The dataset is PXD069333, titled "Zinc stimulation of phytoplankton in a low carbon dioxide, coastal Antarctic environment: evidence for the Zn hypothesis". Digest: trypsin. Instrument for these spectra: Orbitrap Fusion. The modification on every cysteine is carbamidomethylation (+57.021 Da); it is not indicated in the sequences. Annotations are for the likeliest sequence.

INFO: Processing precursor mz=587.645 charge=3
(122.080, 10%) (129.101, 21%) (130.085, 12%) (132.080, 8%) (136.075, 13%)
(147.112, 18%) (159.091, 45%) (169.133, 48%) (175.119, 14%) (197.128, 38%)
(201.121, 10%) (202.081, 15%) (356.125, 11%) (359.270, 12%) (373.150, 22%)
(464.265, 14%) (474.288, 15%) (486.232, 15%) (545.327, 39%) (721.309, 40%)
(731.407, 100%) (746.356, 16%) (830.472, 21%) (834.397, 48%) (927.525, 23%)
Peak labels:
y1-H2O: 129.10
y1-NH3: 130.09
y1: 147.11
imm. W: 159.09
internal PV-CO: 169.13
internal PV: 197.13
b2: 202.08
internal WAD: 373.15
y8++: 464.27
y4: 474.29
internal WADL: 486.23
y5: 545.33
b6: 721.31
y6: 731.41
y7: 830.47
b7: 834.40
y8: 927.53
Proposed peptide: NSDKFELPVWADLVK
Match confidence: 0.99
Other candidates: none found
Formula: C82H125N19O24
Calculated monoisotopic mass: 1759.9145 Da
Matched intensity: 85%
Bond coverage: 8 of 14
Observed mass: 1759.913 Da
Order not shown by the fragments: N1-S2, D3-E6, D12-V14